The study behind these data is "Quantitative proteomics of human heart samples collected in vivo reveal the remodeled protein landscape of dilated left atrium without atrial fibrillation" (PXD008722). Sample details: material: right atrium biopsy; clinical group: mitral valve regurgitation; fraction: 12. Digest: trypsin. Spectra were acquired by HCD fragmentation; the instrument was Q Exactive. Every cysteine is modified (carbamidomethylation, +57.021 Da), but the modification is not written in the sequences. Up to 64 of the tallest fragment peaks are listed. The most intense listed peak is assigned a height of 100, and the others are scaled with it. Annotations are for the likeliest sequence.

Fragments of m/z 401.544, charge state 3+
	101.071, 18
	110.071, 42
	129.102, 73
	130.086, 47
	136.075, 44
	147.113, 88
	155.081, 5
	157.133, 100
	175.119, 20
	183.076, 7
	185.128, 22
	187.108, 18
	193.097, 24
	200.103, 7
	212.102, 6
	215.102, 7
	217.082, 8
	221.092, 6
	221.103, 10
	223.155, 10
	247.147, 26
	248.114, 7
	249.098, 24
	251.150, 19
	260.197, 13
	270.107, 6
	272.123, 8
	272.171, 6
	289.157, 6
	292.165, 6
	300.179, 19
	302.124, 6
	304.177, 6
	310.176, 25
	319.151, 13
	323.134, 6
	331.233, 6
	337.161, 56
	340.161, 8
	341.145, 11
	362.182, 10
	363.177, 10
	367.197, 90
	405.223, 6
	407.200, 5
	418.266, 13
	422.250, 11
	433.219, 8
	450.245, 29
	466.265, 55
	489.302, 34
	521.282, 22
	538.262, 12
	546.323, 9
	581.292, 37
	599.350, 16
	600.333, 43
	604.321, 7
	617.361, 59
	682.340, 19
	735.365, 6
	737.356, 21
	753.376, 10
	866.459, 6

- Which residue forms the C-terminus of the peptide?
  Lysine, i.e. K.

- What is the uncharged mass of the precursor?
  Using (m/z − 1.00728) × 3, the mass is 1201.610 Da.

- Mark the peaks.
  101.07 [immonium Q] | 110.07 [immonium H] | 129.10 [y1-H2O] | 130.09 [y1-NH3] | 136.08 [immonium Y] | 147.11 [y1] | 157.13 [internal-LA-CO] | 183.08 [b2-NH3] | 185.13 [internal-LA] | 187.11 [internal-DV-CO] | 193.10 [internal-GY-CO] | 200.10 [b2] | 215.10 [internal-DV] | 217.08 [internal-TD] | 221.09 [internal-GY] | 223.16 [internal-HL-CO] | 251.15 [internal-HL] | 272.12 [internal-DVG] | 292.17 [y2-H2O] | 310.18 [y2] | 319.15 [b3-H2O] | 337.16 [b3] | 367.20 [y3] | 422.25 [a4] | 433.22 [b4-NH3] | 450.25 [b4] | 466.27 [y4] | 521.28 [b5] | 581.29 [y5] | 604.32 [b6-H2O] | 682.34 [y6] | 735.37 [y7-H2O] | 737.36 [b7] | 753.38 [y7] | 866.46 [y8]

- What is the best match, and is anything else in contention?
  AQHLATDVGYK
Confidence: 0.99
Runners-up: none